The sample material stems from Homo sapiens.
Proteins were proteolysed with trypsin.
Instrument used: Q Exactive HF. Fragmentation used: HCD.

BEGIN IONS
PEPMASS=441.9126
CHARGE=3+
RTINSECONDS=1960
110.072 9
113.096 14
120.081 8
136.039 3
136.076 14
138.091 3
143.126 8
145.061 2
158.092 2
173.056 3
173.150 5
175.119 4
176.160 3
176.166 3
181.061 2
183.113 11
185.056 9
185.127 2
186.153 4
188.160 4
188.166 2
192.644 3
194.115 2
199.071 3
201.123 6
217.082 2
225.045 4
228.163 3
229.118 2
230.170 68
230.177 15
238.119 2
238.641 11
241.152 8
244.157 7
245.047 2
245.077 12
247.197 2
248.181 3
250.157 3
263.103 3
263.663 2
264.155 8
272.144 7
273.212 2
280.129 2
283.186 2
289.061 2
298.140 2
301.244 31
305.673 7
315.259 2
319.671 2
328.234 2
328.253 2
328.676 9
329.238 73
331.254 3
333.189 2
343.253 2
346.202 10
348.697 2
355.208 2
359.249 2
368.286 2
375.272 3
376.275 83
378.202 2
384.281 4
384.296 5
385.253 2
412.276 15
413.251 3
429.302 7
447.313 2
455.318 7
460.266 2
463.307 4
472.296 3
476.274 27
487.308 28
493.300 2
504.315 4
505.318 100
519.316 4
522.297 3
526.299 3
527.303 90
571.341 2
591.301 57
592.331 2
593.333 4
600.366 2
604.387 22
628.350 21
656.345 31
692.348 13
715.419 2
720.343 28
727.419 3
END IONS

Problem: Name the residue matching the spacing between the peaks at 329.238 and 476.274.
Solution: Gap of 147.036 observed, consistent with residue mass 147.035 for methionine (M) with oxidation.

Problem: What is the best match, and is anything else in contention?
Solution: (tmt)-VM(ox)DEVEK(tmt) [99%]

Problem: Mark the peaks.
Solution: 376.275 is y1; 505.318 is y2; 604.387 is y3; 329.238 is b1; 476.274 is b2; 591.301 is b3; 720.343 is b4; 359.249 is y1-NH3; 487.308 is y2-H2O; 244.157 is y2-H2O++; 715.419 is y4-H2O; 412.276 is b2-CH4SO; 527.303 is b3-CH4SO; 656.345 is b4-CH4SO; 301.244 is a1; 692.348 is a4; 201.123 is EV-CO internal; 217.082 is DE-CO internal; 229.118 is EV internal; 245.077 is DE internal; 230.170 is whole tag

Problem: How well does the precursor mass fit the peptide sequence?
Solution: Compared with the calculated m/z (441.9125), the error amounts to +0.2 ppm.

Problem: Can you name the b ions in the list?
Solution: b1, b2, b3 and b4.

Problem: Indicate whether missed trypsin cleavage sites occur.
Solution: The peptide contains none.